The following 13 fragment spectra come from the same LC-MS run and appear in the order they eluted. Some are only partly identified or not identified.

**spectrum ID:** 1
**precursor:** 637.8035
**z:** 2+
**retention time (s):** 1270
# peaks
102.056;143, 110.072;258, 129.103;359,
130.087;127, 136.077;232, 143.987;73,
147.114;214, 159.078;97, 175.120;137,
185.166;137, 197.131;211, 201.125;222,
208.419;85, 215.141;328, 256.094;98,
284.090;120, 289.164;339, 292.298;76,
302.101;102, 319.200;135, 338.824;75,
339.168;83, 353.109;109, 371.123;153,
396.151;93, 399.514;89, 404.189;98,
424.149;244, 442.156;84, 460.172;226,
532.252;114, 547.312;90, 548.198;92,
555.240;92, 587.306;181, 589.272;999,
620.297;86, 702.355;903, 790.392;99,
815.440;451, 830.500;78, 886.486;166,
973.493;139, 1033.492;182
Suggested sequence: EGDSAILGQN[Deamidated]GGR
Chance of being right: 99%
PTMs: deamidation on N10
Monoisotopic mass: 1273.5899 Da
Mass error: +2.0 ppm
Taxon: Saccharomyces cerevisiae
Stretches of unproven order: E1-D3
Labelled peaks: a1 at 102.06 | a2 at 159.08 | y1 at 175.12 | b3-H2O at 284.09 | y3 at 289.16 | b3 at 302.10 | b4-H2O at 371.12 | y4 at 404.19 | b5-H2O at 442.16 | b5 at 460.17 | y5 at 532.25 | b6-H2O at 555.24 | y6 at 589.27 | y7 at 702.36 | y8 at 815.44 | y9 at 886.49

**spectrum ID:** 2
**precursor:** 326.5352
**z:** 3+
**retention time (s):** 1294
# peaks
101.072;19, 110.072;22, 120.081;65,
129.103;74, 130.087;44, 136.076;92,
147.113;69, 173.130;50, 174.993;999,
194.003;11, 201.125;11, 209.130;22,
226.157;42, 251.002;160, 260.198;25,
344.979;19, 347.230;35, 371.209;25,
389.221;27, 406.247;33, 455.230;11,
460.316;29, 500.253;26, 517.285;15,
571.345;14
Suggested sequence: KPYQLSLK picked at isotope +1
Chance of being right: 99%
PTMs: none
Monoisotopic mass: 975.5753 Da
Taxon: Saccharomyces cerevisiae
Stretches of unproven order: K1-P2
Labelled peaks: immonium Q at 101.07 | y1-H2O at 129.10 | y1-NH3 at 130.09 | immonium Y at 136.08 | y1 at 147.11 | b2-NH3 at 209.13 | b2 at 226.16 | y2 at 260.20 | y3 at 347.23 | b3-H2O at 371.21 | b3 at 389.22 | y4 at 460.32 | b4-NH3 at 500.25 | b4 at 517.29 | y5-NH3 at 571.35

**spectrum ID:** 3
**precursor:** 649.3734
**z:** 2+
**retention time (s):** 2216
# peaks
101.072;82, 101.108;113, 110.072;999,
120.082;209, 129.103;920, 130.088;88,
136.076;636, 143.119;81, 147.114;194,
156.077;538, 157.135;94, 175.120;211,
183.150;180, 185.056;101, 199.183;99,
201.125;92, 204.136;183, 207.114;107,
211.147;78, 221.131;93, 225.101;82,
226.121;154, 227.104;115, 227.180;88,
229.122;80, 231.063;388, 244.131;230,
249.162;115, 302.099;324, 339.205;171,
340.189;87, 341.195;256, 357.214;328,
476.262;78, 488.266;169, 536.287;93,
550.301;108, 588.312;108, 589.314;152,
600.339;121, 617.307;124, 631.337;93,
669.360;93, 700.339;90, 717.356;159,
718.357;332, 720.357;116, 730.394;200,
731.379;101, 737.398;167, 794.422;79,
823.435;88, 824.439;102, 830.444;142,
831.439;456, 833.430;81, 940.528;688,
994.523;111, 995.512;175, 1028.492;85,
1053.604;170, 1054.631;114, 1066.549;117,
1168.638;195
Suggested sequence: KDLPILEFHGK picked at isotope +1
Chance of being right: 99%
PTMs: none
Monoisotopic mass: 1295.7238 Da
Taxon: Saccharomyces cerevisiae
Stretches of unproven order: P4-I5
Labelled peaks: a1 at 101.11 | immonium H at 110.07 | immonium F at 120.08 | y1-H2O at 129.10 | y1-NH3 at 130.09 | y1 at 147.11 | y2 at 204.14 | b2-H2O at 226.12 | b2-NH3 at 227.10 | b2 at 244.13 | b3-H2O at 339.21 | b3-NH3 at 340.19 | y3 at 341.20 | b3 at 357.21 | y4 at 488.27 | int(PILEF) at 600.34 | y5 at 617.31 | y6 at 730.39 | int(PILEFH) at 737.40 | y8 at 940.53 | y9 at 1053.60 | y10 at 1168.64

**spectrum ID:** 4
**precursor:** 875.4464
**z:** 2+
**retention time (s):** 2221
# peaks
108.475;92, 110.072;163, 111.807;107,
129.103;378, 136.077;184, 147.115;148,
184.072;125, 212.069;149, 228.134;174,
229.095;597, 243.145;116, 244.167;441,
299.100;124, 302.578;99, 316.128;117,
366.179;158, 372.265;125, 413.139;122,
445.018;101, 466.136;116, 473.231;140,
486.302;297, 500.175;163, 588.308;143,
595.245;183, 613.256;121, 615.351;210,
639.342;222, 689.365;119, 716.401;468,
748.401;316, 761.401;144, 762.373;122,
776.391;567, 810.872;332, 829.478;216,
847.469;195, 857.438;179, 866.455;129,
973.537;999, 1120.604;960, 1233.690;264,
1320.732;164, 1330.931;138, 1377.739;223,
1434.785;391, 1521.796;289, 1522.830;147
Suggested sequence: NNSGGSLFGSITENKPK
Chance of being right: 99%
PTMs: none
Monoisotopic mass: 1748.8693 Da
Mass error: +5.1 ppm
Taxon: Saccharomyces cerevisiae
Stretches of unproven order: G9-S10
Labelled peaks: y1-H2O at 129.10 | y1 at 147.12 | b2-NH3 at 212.07 | b2 at 229.10 | int(NK) at 243.15 | y2 at 244.17 | b3-NH3 at 299.10 | b3 at 316.13 | y3 at 372.27 | b5-NH3 at 413.14 | y4 at 486.30 | b6-NH3 at 500.18 | b7-NH3 at 613.26 | y5 at 615.35 | y13²⁺ at 689.37 | y6 at 716.40 | y15²⁺ at 761.40 | y7 at 829.48 | precursor-H2O²⁺ at 866.46 | y9 at 973.54 | y10 at 1120.60 | y11 at 1233.69 | y12 at 1320.73 | y13 at 1377.74 | y14 at 1434.79 | y15 at 1521.80

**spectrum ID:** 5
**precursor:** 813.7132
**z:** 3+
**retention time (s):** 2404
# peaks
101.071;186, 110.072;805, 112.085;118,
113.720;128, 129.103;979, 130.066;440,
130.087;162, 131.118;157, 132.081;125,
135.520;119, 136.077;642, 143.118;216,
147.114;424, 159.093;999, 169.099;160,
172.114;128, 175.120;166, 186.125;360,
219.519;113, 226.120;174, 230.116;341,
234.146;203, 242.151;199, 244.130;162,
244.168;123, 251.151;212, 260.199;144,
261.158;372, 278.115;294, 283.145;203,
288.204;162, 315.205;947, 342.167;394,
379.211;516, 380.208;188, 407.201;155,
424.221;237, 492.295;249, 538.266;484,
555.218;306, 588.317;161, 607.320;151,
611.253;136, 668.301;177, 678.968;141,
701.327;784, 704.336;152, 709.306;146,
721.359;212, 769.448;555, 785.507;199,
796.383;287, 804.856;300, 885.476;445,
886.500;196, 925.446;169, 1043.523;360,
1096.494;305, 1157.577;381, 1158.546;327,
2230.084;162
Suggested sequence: LQHLN[Deamidated]NM[Oxidation]NNWNTQIYNYNK
Chance of being right: 90%
Next best: LQHLNN[Deamidated]M[Oxidation]NNWNTQIYNYNK, 10%
These differ only in where the modification sits.
PTMs: deamidation on N5 and oxidation on M7
Monoisotopic mass: 2438.1073 Da
Mass error: +4.3 ppm
Taxon: Saccharomyces cerevisiae
Stretches of unproven order: L1-Q2, M7-N9, T12-I14
Labelled peaks (best match): immonium Q at 101.07 | immonium H at 110.07 | y1-H2O at 129.10 | y1-NH3 at 130.09 | immonium Y at 136.08 | y1 at 147.11 | immonium W at 159.09 | int(TQ) at 230.12 | b2 at 242.15 | y2-NH3 at 244.13 | int(HL) at 251.15 | y2 at 261.16 | int(YN) at 278.12 | b3 at 379.21 | y3 at 424.22 | b4 at 492.30 | y4 at 538.27 | b5 at 607.32 | y5 at 701.33 | b6-NH3 at 704.34 | b6 at 721.36 | b13-NH3²⁺ at 804.86 | y7-NH3 at 925.45 | y8 at 1043.52 | b9 at 1096.49 | y9 at 1157.58

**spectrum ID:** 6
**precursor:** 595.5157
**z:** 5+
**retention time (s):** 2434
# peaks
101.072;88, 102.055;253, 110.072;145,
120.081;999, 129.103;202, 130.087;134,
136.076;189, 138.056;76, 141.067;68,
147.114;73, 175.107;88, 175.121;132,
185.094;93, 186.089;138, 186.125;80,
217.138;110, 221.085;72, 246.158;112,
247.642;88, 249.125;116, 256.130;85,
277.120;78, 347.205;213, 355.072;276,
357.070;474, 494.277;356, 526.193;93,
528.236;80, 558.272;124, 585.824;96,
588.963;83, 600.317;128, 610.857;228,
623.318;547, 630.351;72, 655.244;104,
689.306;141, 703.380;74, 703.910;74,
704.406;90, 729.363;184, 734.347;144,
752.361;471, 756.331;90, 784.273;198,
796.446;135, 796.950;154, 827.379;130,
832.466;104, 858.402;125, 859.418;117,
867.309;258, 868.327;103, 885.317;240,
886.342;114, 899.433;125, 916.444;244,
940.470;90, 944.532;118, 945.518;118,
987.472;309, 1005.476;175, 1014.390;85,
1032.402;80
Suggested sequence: no confident match

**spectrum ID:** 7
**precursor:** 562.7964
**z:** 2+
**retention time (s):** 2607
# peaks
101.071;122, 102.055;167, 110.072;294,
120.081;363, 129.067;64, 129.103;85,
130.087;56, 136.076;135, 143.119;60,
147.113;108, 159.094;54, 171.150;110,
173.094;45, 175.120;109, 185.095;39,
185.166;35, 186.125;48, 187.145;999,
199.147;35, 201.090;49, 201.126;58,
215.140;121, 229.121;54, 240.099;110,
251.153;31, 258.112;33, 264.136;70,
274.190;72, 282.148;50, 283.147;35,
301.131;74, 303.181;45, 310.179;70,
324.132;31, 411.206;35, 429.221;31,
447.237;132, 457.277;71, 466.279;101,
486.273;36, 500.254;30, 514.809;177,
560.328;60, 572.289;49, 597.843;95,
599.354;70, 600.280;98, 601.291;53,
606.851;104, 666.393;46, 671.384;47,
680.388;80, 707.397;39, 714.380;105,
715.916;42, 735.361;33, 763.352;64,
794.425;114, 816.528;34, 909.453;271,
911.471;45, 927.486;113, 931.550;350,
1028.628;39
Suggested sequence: TLDSFLHYK picked at isotope +1
Chance of being right: 99%
PTMs: none
Monoisotopic mass: 1122.5710 Da
Stretches of unproven order: T1-L2
Labelled peaks: immonium H at 110.07 | immonium F at 120.08 | y1-H2O at 129.10 | y1-NH3 at 130.09 | immonium Y at 136.08 | y1 at 147.11 | a2 at 187.15 | int(LD-CO) at 201.13 | b2 at 215.14 | int(LD) at 229.12 | int(LH) at 251.15 | int(HY) at 301.13 | y2 at 310.18 | y3 at 447.24 | y4 at 560.33 | y5 at 707.40 | y6 at 794.43 | y7 at 909.45

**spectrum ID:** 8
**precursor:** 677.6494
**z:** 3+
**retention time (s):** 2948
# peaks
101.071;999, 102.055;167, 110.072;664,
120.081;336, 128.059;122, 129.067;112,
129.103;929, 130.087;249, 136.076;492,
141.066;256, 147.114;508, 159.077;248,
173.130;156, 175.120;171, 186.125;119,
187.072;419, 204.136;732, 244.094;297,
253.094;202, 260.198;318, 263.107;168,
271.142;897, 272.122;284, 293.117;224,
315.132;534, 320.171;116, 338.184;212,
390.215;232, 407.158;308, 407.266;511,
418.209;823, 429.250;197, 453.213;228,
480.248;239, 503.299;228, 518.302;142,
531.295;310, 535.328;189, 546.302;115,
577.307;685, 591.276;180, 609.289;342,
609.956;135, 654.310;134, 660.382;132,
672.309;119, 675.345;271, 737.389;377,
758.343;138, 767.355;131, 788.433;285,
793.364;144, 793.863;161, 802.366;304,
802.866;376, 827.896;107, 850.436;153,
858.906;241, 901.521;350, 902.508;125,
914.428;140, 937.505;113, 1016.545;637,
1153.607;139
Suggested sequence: ADQLANDTENSIKEFEGK and a sodium ion in place of a proton (+21.982 Da), position not fixed by the fragments
Chance of being right: 45%
Next best: ADQLANDTENSLKEFEGK + a sodium ion in place of a proton (+21.982 Da) (site open), 45%
I/L variants: identical fragment masses.
Labelled peaks (best match): immonium Q at 101.07 | immonium E at 102.06 | immonium F at 120.08 | y1-H2O at 129.10 | y1-NH3 at 130.09 | y1 at 147.11 | a2 at 159.08 | y2-H2O at 186.13 | b2 at 187.07 | y2 at 204.14 | b3 at 315.13 | y4 at 480.25 | int(IKEF) at 518.30 | y5-H2O at 591.28 | y5 at 609.29 | y6 at 737.39 | y13-NH3²⁺ at 758.34 | b14-H2O²⁺ at 767.36 | y14-H2O²⁺ at 793.36 | y14-NH3²⁺ at 793.86 | y14²⁺ at 802.37 | y14²⁺+i at 802.87 | y15²⁺ at 858.91 | y16-NH3²⁺ at 914.43 | y8 at 937.51

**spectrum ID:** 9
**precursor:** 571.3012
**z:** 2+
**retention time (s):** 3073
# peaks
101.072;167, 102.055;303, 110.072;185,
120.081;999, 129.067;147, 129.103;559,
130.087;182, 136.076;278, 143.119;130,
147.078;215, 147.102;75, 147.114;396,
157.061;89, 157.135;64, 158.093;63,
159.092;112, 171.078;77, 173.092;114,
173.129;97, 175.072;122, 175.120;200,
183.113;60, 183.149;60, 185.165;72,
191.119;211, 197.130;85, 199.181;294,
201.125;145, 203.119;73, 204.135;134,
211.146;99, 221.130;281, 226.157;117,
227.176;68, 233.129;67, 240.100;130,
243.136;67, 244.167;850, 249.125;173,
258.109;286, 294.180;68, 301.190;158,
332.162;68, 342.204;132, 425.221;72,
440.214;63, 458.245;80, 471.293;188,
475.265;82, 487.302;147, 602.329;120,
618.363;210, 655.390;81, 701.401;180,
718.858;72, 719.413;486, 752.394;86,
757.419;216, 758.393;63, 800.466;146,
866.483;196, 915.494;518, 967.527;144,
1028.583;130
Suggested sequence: SSTFTFGGLPK
Chance of being right: 99%
PTMs: none
Monoisotopic mass: 1140.5815 Da
Mass error: +5.5 ppm
Taxon: Saccharomyces cerevisiae
Stretches of unproven order: G7-L9
Labelled peaks: immonium F at 120.08 | y1-H2O at 129.10 | y1-NH3 at 130.09 | a2 at 147.08 | y1 at 147.11 | b2-H2O at 157.06 | b2 at 175.07 | int(LP-CO) at 183.15 | int(LP) at 211.15 | int(TF-CO) at 221.13 | y2-H2O at 226.16 | y2 at 244.17 | int(TF) at 249.13 | b3-H2O at 258.11 | y5 at 471.29 | y9-H2O²⁺ at 475.27 | y6 at 618.36 | y7-H2O at 701.40 | y7 at 719.41 | y8 at 866.48 | y9 at 967.53

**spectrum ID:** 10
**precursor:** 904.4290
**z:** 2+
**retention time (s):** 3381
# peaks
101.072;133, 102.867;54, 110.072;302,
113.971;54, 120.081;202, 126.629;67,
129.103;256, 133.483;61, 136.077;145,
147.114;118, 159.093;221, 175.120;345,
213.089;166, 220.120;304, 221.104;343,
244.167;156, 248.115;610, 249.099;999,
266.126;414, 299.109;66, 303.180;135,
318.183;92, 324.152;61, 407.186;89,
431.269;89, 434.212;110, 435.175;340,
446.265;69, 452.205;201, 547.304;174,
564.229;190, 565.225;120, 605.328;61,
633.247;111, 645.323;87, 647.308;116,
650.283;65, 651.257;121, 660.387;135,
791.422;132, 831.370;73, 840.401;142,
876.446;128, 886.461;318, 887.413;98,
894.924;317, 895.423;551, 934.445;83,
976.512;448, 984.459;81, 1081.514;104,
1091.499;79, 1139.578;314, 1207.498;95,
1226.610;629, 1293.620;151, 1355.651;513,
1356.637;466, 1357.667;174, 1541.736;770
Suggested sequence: QHWESYGQMLLMQR picked at isotope +1
Chance of being right: 99%
PTMs: none
Monoisotopic mass: 1805.8341 Da
Taxon: Saccharomyces cerevisiae
Stretches of unproven order: Q1-H2, G7-Q8
Labelled peaks: a1 at 101.07 | immonium H at 110.07 | immonium Y at 136.08 | immonium W at 159.09 | y1 at 175.12 | b2-H2O at 248.12 | b2-NH3 at 249.10 | b2 at 266.13 | y2 at 303.18 | y3 at 434.21 | b3-NH3 at 435.18 | b3 at 452.21 | y4 at 547.30 | b4-NH3 at 564.23 | b9-H2O²⁺ at 565.23 | b5-NH3 at 651.26 | y5 at 660.39 | y6 at 791.42 | y13-NH3²⁺ at 831.37 | precursor-H2O²⁺ at 894.92 | precursor-NH3²⁺ at 895.42 | y8 at 976.51 | y9 at 1139.58 | y10 at 1226.61 | y11 at 1355.65 | y12 at 1541.74

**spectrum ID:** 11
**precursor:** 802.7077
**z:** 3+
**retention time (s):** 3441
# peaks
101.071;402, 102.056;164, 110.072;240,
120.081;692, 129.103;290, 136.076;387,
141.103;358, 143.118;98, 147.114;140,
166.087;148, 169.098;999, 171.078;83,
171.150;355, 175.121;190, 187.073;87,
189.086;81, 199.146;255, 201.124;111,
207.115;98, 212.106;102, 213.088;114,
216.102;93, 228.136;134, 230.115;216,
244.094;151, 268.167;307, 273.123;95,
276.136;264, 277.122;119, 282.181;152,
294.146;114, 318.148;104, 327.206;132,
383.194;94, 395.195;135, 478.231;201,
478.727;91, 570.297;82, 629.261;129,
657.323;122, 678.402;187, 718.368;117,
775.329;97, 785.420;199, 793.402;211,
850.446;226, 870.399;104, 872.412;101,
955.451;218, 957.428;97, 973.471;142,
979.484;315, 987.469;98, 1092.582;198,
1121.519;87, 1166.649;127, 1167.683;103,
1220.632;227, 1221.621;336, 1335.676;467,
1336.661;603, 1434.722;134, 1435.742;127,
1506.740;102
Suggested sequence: VVQN[Deamidated]GASSQTLSTSGESFTETQF
Chance of being right: 85%
PTMs: deamidation on N4
Monoisotopic mass: 2405.0870 Da
Mass error: +5.9 ppm
Taxon: Saccharomyces cerevisiae
Stretches of unproven order: N4-A6, S8-Q9, L11-E20
Labelled peaks: immonium Q at 101.07 | immonium E at 102.06 | immonium F at 120.08 | y1 at 166.09 | a2 at 171.15 | b2 at 199.15 | int(N[Deamidated]GA) at 244.09 | y2-H2O at 276.14 | y2-NH3 at 277.12 | y2 at 294.15 | b3 at 327.21 | y3 at 395.20 | b6 at 570.30 | b7 at 657.32 | b9 at 872.41 | b10-H2O at 955.45 | b10 at 973.47

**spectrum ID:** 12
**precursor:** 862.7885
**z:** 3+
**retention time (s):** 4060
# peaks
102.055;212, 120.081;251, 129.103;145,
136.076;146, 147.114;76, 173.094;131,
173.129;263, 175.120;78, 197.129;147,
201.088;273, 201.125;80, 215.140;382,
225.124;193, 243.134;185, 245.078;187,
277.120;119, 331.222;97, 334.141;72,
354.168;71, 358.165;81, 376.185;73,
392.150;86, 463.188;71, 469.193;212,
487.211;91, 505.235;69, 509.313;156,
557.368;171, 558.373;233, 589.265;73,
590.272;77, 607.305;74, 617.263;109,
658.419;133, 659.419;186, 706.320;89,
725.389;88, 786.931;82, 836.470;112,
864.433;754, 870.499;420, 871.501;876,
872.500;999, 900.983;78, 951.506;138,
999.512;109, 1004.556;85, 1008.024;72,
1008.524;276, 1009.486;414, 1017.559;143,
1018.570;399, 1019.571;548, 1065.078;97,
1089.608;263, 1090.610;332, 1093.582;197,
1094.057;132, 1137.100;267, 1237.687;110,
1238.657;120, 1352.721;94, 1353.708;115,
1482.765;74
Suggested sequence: unassigned

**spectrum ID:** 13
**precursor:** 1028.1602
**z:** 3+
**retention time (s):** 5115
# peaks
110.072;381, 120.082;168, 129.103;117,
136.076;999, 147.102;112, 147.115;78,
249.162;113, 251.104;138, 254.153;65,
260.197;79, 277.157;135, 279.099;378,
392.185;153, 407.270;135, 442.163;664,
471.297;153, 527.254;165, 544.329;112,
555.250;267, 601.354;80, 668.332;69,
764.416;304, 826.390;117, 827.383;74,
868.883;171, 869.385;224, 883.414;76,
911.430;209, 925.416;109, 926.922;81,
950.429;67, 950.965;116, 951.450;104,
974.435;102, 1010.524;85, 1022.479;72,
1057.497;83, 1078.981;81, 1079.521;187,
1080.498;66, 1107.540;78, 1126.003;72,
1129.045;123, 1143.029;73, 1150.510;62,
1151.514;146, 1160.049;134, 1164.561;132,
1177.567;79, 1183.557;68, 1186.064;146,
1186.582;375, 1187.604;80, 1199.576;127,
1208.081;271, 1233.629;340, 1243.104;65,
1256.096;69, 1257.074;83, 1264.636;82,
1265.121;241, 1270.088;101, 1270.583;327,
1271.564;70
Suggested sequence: YDYLISAVGAEPNTFGIPGVTDYGHFLK plus a potassium ion in place of a proton (+37.956 Da), site not determined
Chance of being right: 90%
Taxon: Saccharomyces cerevisiae
Labelled peaks: immonium H at 110.07 | immonium F at 120.08 | y1-H2O at 129.10 | immonium Y at 136.08 | y1 at 147.12 | int(YL-CO) at 249.16 | a2 at 251.10 | int(PGV) at 254.15 | y2 at 260.20 | int(YL) at 277.16 | b2 at 279.10 | int(DYL) at 392.19 | y3 at 407.27 | b3 at 442.16 | a4 at 527.25 | y4 at 544.33 | b4 at 555.25 | y5 at 601.35 | b5 at 668.33 | y6 at 764.42 | b7 at 826.39 | precursor-NH3³⁺ at 1022.48 | y20²⁺ at 1079.52 | y21²⁺ at 1129.05 | y22²⁺ at 1164.56 | y23-NH3²⁺ at 1199.58 | y23²⁺ at 1208.08 | y11 at 1233.63 | y24-NH3²⁺ at 1256.10 | y24²⁺ at 1264.64

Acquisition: Derived from Saccharomyces cerevisiae. Conditions of this sample: material: mitochondria; genotype: fmp40 deletion; method: Orbitrap Exploris 480, DDA positive mode. Proteolysis was carried out with trypsin. Method used for fragmentation: HCD.